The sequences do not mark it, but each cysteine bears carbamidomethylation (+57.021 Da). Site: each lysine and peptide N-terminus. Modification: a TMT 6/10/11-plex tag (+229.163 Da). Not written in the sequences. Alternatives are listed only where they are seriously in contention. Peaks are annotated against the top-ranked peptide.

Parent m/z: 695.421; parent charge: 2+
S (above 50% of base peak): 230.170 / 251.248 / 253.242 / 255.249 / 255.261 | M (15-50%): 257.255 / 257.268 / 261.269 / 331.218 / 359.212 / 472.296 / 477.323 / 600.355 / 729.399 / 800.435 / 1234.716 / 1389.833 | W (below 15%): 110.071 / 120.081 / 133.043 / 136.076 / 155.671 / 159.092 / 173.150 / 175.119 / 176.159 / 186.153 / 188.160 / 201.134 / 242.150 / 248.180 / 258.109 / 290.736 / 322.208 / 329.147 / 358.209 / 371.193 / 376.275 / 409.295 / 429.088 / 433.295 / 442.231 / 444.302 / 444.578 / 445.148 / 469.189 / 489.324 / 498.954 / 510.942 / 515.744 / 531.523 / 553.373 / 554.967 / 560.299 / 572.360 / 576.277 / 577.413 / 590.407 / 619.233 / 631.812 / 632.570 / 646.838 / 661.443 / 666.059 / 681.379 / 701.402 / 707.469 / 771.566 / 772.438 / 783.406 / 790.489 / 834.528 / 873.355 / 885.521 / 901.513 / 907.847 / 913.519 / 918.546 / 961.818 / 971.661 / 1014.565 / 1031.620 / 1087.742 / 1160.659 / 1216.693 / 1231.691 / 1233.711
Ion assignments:
230.170 tag ion
329.147 internal QEA
331.218 a1
359.212 b1
371.193 internal LQE
376.275 y1
442.231 internal LQEA
444.302 a2
472.296 b2
477.323 y2
572.360 a3
590.407 y3
600.355 b3
661.443 y4
701.402 a4
729.399 b4
772.438 a5
783.406 b5-NH3
790.489 y5
800.435 b5
885.521 a6
901.513 y6-NH3
913.519 b6
918.546 y6
1014.565 b7
1031.620 y7
1389.833 precursor
Potential peptides:
  ELQEALTK - 99%
Chemical formula: C56[13C]8H110N12[15N]2O19
Calculated mass: 1388.8281 Da
Backbone bonds with an ion: 7 of 7
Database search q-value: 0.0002
Protein match: Calcium binding and coiled-coil domain 2 (A0A3Q2E2Y1)
Protein positions: 379-386
Taxon: Cyprinodon variegatus

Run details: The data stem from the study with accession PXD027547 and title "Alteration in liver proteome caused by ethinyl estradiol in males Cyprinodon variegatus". The sample is from Cyprinodon variegatus. Sample conditions: run type: fraction series; material: liver; sex: male; TMT mix: 5 ethinyl estradiol 100 ng/L pools and 5 solvent control (DMSO) pools; time: 7 days exposure. The protease used was trypsin. MS used: LTQ Orbitrap Elite.